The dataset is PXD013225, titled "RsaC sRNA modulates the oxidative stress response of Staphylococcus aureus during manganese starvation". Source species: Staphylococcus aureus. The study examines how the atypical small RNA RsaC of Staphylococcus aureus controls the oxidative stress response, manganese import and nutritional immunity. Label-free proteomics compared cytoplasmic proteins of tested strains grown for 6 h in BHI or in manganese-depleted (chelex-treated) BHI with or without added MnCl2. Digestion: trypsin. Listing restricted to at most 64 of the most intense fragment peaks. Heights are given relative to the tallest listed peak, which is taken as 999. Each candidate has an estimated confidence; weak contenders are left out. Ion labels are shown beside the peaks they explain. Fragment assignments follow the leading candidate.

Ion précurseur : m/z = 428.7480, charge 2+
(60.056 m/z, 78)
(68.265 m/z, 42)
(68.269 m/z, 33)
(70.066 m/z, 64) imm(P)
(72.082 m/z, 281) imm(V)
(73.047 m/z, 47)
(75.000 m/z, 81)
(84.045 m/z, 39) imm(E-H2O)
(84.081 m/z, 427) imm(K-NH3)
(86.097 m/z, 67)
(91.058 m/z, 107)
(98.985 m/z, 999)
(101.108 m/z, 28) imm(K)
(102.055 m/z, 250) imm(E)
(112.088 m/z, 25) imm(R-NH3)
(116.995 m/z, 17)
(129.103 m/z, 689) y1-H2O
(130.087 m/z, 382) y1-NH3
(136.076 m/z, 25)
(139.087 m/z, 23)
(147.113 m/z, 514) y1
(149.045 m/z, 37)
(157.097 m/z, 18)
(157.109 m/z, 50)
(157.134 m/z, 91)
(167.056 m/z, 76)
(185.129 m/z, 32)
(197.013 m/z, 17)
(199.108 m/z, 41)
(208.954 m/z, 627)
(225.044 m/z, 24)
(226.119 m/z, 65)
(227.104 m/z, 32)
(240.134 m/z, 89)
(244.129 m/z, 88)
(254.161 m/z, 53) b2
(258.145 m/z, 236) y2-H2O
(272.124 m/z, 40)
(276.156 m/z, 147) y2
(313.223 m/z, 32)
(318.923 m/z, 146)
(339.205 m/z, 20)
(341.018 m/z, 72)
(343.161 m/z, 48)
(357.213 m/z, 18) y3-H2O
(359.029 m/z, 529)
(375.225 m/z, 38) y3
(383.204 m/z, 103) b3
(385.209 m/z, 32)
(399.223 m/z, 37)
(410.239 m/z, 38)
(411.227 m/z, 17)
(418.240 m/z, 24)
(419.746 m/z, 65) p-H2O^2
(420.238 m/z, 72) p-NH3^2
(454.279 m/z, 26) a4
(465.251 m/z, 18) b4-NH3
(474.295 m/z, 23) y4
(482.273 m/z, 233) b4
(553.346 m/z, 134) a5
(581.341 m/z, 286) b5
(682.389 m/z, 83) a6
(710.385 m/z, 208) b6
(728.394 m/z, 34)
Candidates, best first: {"RPEVVEK": "confident"}
Modifications: none; Elemental formula: C37H65N11O12; Mass error: +0.0 ppm; Explained intensity: 53%; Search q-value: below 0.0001; Protein: Transcription elongation factor GreA (greA, P64283); Protein positions: 29-35; Organism: Staphylococcus aureus; Order not fixed by the main ion series: R1-P2